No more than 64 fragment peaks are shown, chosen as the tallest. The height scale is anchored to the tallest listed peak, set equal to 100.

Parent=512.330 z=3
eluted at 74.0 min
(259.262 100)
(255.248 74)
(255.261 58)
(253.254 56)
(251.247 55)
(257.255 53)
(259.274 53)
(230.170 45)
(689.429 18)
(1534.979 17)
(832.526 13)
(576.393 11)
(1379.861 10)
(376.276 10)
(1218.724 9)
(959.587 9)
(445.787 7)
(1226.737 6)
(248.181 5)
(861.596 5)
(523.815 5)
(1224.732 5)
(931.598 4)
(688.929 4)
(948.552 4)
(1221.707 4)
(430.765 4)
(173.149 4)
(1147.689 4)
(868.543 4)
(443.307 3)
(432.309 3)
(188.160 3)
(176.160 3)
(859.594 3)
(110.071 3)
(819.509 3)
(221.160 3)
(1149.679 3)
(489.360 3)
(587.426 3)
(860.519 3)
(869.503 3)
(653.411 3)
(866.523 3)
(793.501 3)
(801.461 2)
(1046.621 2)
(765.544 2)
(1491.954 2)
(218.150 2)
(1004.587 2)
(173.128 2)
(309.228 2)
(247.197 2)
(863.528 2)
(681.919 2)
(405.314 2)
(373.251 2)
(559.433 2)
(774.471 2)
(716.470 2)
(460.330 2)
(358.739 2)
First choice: [TMT6plex]-K[TMT6plex]EGSVSLK[TMT6plex] (confidence 0.90)
PTMs: a TMT 6/10/11-plex tag on the N-terminus, a TMT 6/10/11-plex tag on K1 and a TMT 6/10/11-plex tag on K8 | Calculated monoisotopic mass: 1533.9699 Da | Explained intensity: 19% | Backbone bonds with an ion: 6 of 7 | Protein: Vitellogenin domain-containing protein (MGAL_10B060088, A0A8B6F476) | Protein positions: 2086-2093 | Neutral mass: 1533.968 Da
Peak identities:
m/z 230.17: cleaved tag
m/z 358.74: b2++
m/z 376.28: y1
m/z 430.77: b4++
m/z 489.36: y2
m/z 523.82: b6++
m/z 559.43: a1
m/z 576.39: y3
m/z 587.43: b1
m/z 716.47: b2
m/z 819.51: y6
m/z 832.53: a4
m/z 860.52: b4
m/z 931.60: a5
m/z 948.55: y7
m/z 959.59: b5
m/z 1046.62: b6
m/z 1534.98: parent

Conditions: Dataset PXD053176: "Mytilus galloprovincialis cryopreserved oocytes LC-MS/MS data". Derived from Mytilus galloprovincialis. The digesting enzyme was trypsin. MS/MS acquired on LTQ Orbitrap Elite.